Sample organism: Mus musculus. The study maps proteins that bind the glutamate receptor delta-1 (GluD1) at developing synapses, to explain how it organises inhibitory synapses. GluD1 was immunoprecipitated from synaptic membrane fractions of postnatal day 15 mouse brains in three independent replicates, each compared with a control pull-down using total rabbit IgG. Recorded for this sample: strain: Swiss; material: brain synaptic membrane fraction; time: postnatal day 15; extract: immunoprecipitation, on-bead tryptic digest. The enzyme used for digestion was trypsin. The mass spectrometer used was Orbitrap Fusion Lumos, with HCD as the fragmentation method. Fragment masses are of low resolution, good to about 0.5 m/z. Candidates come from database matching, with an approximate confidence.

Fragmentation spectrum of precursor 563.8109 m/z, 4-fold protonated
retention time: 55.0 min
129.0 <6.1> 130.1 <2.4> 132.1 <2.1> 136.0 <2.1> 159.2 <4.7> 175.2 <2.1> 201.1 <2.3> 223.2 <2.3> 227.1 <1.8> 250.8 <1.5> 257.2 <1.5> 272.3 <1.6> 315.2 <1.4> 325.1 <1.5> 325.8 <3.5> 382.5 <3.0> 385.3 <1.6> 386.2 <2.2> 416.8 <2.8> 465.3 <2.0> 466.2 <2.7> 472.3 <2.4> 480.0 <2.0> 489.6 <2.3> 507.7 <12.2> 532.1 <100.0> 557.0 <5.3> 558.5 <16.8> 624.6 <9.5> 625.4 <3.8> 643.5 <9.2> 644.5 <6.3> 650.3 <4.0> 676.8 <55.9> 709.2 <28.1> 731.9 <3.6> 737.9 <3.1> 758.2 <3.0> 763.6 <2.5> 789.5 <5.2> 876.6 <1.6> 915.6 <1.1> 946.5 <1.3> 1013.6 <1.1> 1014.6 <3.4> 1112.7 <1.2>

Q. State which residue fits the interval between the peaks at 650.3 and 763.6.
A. Taking the difference yields 113.3, in agreement with leucine or isoleucine (L/I), residue mass 113.1.

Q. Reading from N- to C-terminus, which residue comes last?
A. Arginine, R.

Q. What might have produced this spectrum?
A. GAPPGYRPSAWVHLLHQLPR (prob. 99%)

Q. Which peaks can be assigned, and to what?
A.
676.8,y17(3+) or y11-17(2+)
709.2,y18(3+)
507.7,y8(2+)
129.0,b2
557.0,y9(2+)
159.2,immonium W
650.3,y5
325.8,y5(2+)
382.5,y6(2+)
763.6,y6
136.0,immonium Y
175.2,y1